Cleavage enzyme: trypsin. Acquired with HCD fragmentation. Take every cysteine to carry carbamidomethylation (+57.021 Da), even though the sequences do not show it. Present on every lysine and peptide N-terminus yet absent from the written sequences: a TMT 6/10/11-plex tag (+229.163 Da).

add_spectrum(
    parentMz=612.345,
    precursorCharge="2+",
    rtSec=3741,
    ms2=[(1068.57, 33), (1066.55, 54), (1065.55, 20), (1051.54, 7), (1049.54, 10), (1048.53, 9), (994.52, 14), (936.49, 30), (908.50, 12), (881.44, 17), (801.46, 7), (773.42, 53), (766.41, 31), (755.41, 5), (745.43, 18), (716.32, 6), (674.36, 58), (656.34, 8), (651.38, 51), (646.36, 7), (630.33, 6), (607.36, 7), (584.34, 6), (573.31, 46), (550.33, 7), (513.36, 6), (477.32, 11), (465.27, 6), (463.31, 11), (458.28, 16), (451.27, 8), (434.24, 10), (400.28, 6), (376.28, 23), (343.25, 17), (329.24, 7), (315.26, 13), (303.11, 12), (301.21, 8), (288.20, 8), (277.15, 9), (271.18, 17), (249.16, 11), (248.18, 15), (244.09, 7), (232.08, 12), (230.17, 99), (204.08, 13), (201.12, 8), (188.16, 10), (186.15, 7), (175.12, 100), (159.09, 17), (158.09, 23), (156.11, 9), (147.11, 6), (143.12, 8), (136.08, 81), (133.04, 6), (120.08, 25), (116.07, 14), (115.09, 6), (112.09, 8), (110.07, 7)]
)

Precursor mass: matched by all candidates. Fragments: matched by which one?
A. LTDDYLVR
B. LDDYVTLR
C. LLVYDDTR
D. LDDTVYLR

D, i.e. LDDTVYLR. Matched b and y ion counts: 5 for A, 9 for B, 3 for C and 13 for D.

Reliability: secure, 99%
Peak assignments:
y1 +R: 175.12
y2 +L: 288.20
y3 +Y: 451.27
y4 +V: 550.33
y5 +T: 651.38
y6 +D: 766.41
y7 +D: 881.44
b1 +L: 343.25
b2 +D: 458.28
b3 +D: 573.31
b4 +T: 674.36
b5 +V: 773.42
b6 +Y: 936.49
y1-17: 158.09
y2-17: 271.18
y3-17: 434.24
b4-18: 656.34
b5-18: 755.41
a1: 315.26
a4: 646.36
a5: 745.43
a6: 908.50
int. TV: 201.12
int. YL-28: 249.16
int. YL: 277.15
immonium R-17: 112.09
immonium Y: 136.08
tag ion: 230.17